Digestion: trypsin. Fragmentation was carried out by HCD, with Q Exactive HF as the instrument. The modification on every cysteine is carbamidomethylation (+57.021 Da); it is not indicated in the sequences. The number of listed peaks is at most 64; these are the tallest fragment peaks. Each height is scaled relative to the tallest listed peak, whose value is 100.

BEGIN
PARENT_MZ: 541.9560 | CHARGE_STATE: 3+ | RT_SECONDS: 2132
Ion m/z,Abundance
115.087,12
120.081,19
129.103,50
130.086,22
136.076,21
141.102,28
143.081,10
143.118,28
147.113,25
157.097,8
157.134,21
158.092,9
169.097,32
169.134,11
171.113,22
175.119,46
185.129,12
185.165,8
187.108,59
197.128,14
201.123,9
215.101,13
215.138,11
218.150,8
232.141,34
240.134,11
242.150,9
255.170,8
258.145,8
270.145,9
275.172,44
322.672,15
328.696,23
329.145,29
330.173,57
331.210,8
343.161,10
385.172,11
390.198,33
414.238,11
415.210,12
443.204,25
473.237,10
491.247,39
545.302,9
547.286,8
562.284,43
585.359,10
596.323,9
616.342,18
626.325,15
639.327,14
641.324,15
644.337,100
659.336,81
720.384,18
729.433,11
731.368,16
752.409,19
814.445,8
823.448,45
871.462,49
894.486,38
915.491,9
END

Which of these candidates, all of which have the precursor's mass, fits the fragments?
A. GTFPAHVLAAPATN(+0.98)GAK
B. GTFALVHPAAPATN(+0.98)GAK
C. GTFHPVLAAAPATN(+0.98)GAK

Candidate C.

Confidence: very high
Matched peaks: 659.34 = y7 | 330.17 = y7^2+ | 129.10 = y1-H2O | 823.45 = b8 | 275.17 = y3 | 562.28 = y6 | 491.25 = y5 | 894.49 = b9 | 390.20 = y4 | 147.11 = y1 | 443.20 = b4 | 130.09 = y1-NH3 | 120.08 = imm F | 752.41 = b7 | 641.32 = y7-H2O | 639.33 = b6 | 415.21 = a4 | 385.17 = internal-PATN(+0.98) | 240.13 = internal-AAP | 473.24 = y5-H2O | 201.12 = y2-NH3 | 270.15 = internal-PAT | 258.15 = y3-NH3 | 218.15 = y2